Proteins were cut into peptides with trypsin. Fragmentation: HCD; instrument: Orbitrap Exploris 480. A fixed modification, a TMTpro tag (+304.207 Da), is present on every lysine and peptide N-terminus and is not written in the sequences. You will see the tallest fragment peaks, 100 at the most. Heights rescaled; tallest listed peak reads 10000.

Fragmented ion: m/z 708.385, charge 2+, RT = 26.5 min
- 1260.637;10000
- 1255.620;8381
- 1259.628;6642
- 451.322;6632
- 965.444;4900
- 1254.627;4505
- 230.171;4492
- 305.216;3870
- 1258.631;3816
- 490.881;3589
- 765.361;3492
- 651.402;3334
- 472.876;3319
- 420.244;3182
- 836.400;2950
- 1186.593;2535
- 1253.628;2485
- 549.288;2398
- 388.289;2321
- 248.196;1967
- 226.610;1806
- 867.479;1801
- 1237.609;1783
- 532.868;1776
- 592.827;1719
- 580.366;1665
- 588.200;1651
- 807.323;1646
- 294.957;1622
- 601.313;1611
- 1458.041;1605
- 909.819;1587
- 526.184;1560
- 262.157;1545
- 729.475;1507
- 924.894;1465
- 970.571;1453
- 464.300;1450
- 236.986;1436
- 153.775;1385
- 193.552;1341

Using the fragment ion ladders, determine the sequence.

Precursor m/z 708.385, charge 2+, neutral mass 1414.755 Da.

y series read C-terminus first; origin at water plus a proton (19.018):
y1 451.322: +432.304 = K(+304.21)
y2 580.366: +129.044 = E
y3 651.402: +71.036 = A
y5 867.479: +216.077 = maybe C + L/I, or D + T, or E + S; order not shown
Delta (MH+ - last y): 548.28 = maybe D + E, or M(+15.99) + P, after taking off the terminal +304.21; order not shown

b ladder (N-terminus first), start = proton (1.007):
b1 420.244: +419.237 = D with the terminal +304.21
b2 549.288: +129.044 = E
b4 765.361: +216.073 = maybe D + T, or E + S; order not shown
b5 836.400: +71.039 = A
b6 965.444: +129.044 = E
MH+ less water exceeds the last b ion by 432.31, corresponding to K(+304.21)

So far the sequence reads DE<216.073>AEK, with masses in place of the unread parts.

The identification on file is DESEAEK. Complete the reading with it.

216.073 Da is SE, whose residues add up to 216.075.
Calculated mass 1414.744 Da; observed 1414.755 Da.

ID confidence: 0.98
Peak annotations: y1+ (451.32), b6+ (965.44), intact tag (305.22), b4+ (765.36), y3+ (651.40), b1+ (420.24), b5+ (836.40), b2+ (549.29), y5+ (867.48), y2+ (580.37)